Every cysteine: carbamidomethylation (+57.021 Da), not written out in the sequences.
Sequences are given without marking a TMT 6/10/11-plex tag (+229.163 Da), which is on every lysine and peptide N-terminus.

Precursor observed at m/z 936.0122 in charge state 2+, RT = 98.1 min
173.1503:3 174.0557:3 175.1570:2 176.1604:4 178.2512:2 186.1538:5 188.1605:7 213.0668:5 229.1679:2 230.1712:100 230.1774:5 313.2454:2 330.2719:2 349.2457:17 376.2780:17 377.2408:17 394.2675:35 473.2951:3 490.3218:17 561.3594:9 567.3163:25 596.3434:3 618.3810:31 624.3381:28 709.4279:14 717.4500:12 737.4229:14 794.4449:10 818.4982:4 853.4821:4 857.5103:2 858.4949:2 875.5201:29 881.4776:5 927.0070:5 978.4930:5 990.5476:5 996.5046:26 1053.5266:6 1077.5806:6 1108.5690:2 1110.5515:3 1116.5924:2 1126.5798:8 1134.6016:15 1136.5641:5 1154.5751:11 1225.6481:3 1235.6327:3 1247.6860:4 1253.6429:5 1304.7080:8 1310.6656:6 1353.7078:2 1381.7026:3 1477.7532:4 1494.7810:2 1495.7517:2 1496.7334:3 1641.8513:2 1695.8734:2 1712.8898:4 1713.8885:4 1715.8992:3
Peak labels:
- y_1, 376.28
- y_2, 490.32
- y_3, 561.36
- y_4, 618.38
- y_5, 717.45
- y_6, 818.50
- y_7, 875.52
- y_8, 990.55
- y_9, 1077.58
- y_10, 1134.60
- y_11, 1247.69
- y_12, 1304.71
- y_13, 1494.78
- b_1, 377.24
- b_2, 567.32
- b_3, 624.34
- b_4, 737.42
- b_5, 794.44
- b_6, 881.48
- b_7, 996.50
- b_8, 1053.53
- b_9, 1154.58
- b_10, 1253.64
- b_11, 1310.67
- b_12, 1381.70
- b_13, 1495.75
- y_2-17, 473.30
- y_7-18, 857.51
- y_7-17, 858.49
- y_10-18, 1116.59
- b_7-18, 978.49
- b_9-18, 1136.56
- b_10-18, 1235.63
- a_1, 349.25
- a_3, 596.34
- a_4, 709.43
- a_6, 853.48
- a_9, 1126.58
- a_10, 1225.65
- a_12, 1353.71
- precursor-18^2, 927.01
- cleaved tag, 230.17
Peptide call: FW(kyn)GLGSDGTVGANK
Estimated probability: 0.90
Other candidates: none close
Share of listed intensity explained: 82%
Bond coverage: 13 of 13
Observed mass: 1870.010 Da

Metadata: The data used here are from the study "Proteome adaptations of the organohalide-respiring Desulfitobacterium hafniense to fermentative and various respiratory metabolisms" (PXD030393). The sample was taken from Desulfitobacterium hafniense DCB-2. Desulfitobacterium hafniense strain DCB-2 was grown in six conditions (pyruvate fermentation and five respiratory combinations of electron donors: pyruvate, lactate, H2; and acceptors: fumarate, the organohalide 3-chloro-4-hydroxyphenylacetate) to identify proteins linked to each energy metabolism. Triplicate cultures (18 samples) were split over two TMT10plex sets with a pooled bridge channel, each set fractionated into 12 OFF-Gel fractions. Conditions of this sample: strain: DCB-2; material: cells; extract: OFF-Gel peptide fraction; fraction: 06. Proteins were subjected to digestion with trypsin. Peptides were fragmented with HCD and the spectra were recorded on Orbitrap Fusion Lumos.